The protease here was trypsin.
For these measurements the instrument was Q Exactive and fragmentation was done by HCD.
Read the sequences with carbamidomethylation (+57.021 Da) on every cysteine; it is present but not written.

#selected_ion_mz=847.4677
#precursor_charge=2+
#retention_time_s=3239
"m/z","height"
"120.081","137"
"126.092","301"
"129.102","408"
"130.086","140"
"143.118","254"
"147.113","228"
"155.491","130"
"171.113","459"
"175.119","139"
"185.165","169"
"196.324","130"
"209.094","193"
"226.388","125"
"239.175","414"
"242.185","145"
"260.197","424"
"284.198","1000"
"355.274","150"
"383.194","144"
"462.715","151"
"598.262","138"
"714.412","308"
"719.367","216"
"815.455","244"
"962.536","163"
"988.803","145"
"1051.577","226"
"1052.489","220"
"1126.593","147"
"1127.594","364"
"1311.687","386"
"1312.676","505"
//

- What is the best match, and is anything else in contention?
  VAIVPDHFTPNKDIK
Match probability: 99%

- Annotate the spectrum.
  284.20 b(3) | 171.11 b(2) | 260.20 y(2) | 129.10 y(1)-H2O | 1311.69 y(11) | 714.41 y(6) | 143.12 a(2) | 815.46 y(7) | 147.11 y(1) | 962.54 y(8) | 242.19 y(2)-H2O | 130.09 y(1)-NH3 | 598.26 internal-PDHFT | 120.08 imm F

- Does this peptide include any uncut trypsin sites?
  1 in total, after K12.

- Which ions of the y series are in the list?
  y1, y2, y6, y7, y8 and y11.

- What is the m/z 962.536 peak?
  The m/z 962.536 peak is y(8), meaning the last 8 residues (FTPNKDIK), charge 1+.

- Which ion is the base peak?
  You are looking at b(3) at m/z 284.198, which corresponds to the first 3 residues (VAI), charge 1+.